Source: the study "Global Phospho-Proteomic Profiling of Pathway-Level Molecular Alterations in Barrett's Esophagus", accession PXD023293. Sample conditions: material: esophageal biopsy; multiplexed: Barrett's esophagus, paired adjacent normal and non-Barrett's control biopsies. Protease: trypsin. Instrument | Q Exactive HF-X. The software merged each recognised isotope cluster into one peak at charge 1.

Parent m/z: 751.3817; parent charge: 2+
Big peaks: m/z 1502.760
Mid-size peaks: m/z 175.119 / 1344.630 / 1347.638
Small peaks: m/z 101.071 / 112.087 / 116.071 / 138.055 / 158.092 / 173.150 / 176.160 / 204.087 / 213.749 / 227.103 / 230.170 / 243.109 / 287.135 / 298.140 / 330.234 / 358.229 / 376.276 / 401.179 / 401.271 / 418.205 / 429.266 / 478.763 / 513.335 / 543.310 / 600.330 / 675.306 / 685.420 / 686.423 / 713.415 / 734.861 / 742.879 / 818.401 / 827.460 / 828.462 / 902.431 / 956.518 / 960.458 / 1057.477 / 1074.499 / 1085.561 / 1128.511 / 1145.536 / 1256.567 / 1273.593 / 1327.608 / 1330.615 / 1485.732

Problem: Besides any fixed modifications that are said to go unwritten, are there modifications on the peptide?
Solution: Yes, it bears a TMT 6/10/11-plex tag on the N-terminus.

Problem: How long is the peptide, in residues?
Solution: 11 residues long.

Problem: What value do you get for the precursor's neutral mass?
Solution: First m/z − 1.00728, then × 2: 1500.749 Da.

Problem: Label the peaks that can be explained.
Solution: y1 at 175.119, intact tag at 230.170, b1 at 358.229, b5 at 713.415, a1 at 330.234, b4 at 600.330, y3 at 418.205, b3 at 543.310, b6 13C at 828.462, b6 at 827.460, b2 at 429.266, y5 at 675.306, Imm-R-NH3 at 112.087, y1-NH3 at 158.092, a2 at 401.271, a5 at 685.420, y3-NH3 at 401.179, int. ANG at 243.109, y7 at 902.431, Imm-Q at 101.071, y2-NH3 at 287.135

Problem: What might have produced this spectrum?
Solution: {"[+229.1629]-QANGLNQENER": "near certain, 99%"}

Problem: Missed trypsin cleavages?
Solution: Zero missed sites.

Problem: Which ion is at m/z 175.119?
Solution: m/z 175.119 is labelled y1, which refers to the last residue (R), charge 1+.

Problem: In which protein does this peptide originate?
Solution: Laminin subunit alpha-3 (LAMA3, Q16787), residues 2051 to 2061.

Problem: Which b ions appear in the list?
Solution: b1, b2, b3, b4, b5 and b6.